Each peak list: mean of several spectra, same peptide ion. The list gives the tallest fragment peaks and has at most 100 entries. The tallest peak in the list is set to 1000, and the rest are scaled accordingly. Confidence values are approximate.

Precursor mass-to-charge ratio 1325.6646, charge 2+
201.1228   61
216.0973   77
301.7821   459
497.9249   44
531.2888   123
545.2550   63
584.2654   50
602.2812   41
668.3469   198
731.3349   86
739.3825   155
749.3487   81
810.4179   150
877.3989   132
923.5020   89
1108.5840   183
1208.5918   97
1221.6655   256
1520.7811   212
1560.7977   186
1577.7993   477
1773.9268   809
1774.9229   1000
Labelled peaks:
y4: 531.29
y5: 668.35
y6: 739.38
y7: 810.42
y8: 923.50
y10: 1108.58
y11: 1221.67
y14: 1520.78
y15: 1577.80
y17: 1773.93
b2: 201.12
b5: 545.26
b6: 602.28
b7: 749.35
b8: 877.40
b6-H2O: 584.27
b7-H2O: 731.33
int. SQ: 216.10
y17 isotope: 1774.92
What it could be:
1. SLSQEGFQPVGPSDIGQLAAHNLER [99%]
PTMs: none; Bonds covered: 14 of 24; Residues whose order the peaks leave open: S1-L2, S3-E5, P9-V10, P12-D14, G16-Q17, N22-R25

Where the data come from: Organism of origin: Escherichia coli. How were the ions fragmented? By HCD.